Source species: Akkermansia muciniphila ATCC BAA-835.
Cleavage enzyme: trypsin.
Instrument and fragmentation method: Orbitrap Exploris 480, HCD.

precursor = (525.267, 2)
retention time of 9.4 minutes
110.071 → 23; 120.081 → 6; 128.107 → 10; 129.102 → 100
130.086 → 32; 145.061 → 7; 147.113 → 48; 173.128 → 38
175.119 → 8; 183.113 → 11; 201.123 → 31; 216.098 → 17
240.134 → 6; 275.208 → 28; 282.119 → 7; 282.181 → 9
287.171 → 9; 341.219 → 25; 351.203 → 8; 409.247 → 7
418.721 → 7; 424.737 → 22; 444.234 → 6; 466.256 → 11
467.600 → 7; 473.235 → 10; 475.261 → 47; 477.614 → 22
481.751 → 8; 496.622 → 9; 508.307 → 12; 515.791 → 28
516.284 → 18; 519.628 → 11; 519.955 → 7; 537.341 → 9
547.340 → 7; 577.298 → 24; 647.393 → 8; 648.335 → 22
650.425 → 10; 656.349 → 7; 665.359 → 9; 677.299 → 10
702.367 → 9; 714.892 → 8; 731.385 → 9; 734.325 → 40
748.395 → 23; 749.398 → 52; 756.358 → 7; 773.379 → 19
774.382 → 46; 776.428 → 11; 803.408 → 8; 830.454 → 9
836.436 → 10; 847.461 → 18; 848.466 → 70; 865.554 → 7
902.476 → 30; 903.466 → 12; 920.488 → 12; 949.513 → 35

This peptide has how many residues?
A total of 10 residues.

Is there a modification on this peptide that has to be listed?
No modification to report.

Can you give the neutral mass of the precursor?
1048.519 Da, obtained as 2 × (m/z − 1.00728).

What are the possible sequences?
#1 SGEKAPEGFK (prob. 99%)

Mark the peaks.
129.102: y1-H2O+, 147.113: y1+, 130.086: y1-NH3+, 577.298: y5+, 648.335: y6+, 776.428: y7+, 473.235: b5+, 351.203: y3+, 481.751: y9++, 756.358: b8+, 145.061: b2+, 444.234: y8-H2O++, 120.081: imm. F
Probable co-eluting peptide: SGHNKWSKIKYVK (3+, m/z 525.63): 282.119: b3+, 409.247: y3+, 537.341: y4+, 650.425: y5+, 865.554: y7+